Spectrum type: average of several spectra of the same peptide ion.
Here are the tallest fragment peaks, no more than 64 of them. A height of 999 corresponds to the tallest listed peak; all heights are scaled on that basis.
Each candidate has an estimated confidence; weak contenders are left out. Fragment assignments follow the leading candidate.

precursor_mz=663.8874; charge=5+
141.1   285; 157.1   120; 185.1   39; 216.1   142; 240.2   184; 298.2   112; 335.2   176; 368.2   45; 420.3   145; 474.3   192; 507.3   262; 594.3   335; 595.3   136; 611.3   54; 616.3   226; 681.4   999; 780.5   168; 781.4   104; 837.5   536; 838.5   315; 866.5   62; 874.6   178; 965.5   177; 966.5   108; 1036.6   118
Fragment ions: 420.3 = y4, 507.3 = y5, 594.3 = y6, 681.4 = y7, 780.5 = y8, 837.5 = y9, 965.5 = y10, 1036.6 = y11, 216.1 = b2, 157.1 = y1-H2O, 616.3 = b18-H3PO4^3, 595.3 = y6 M+1, 781.4 = y8 M+1, 838.5 = y9 M+1, 966.5 = y10 M+1
Peptide: TNSQGHGHGHPHPS[Phospho]PPAS[Phospho]PAAPAQGVSSSASSR (0.55); alternatively TNS[Phospho]QGHGHGHPHPSPPAS[Phospho]PAAPAQGVSSSASSR (0.15); alternatively TNS[Phospho]QGHGHGHPHPS[Phospho]PPASPAAPAQGVSSSASSR (0.15)

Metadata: Species of origin: Zea mays. MS/MS fragmentation: HCD. Fragment masses are of low resolution, good to about 0.5 m/z.